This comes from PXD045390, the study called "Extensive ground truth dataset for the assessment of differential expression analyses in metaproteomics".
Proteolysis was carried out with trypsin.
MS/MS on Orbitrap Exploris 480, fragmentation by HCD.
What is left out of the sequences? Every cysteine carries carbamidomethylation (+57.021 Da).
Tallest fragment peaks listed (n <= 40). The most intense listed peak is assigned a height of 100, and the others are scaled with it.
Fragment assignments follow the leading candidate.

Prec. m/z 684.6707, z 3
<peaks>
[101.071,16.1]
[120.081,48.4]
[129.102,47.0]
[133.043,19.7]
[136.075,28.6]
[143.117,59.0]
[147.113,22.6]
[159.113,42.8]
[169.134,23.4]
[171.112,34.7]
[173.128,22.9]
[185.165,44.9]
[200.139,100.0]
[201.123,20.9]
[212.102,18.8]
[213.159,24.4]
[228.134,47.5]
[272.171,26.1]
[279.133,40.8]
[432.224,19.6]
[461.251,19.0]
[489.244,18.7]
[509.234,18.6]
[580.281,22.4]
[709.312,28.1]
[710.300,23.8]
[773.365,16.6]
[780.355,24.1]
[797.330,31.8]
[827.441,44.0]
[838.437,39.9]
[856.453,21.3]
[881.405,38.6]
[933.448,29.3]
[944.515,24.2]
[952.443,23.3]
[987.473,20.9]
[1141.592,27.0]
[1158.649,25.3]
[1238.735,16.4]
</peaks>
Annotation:
147.113  y1 +K
509.234  y5
580.281  y6 +A
709.312  y7 +E
780.355  y8 +A
881.405  y9 +T
952.443  y10 +A
171.112  b2 +GI
228.134  b3 +G
489.244  b6 +GGF
827.441  b10
987.473  b11 +C
129.102  y1-H2O
773.365  y16-H2O²⁺
143.117  a2
200.139  a3
461.251  a6
120.081  F immonium
133.043  C(cam) immonium
Best hit: GIGGGFPLGACLATAEAASGM[Oxidation]K - 99%
Chemical formula: C87H142N24O29S2 | Monoisotopic mass: 2050.9816 Da | Precursor error: +4.2 ppm | Intensity explained: 53% | Backbone bonds with an ion: 12 of 21 | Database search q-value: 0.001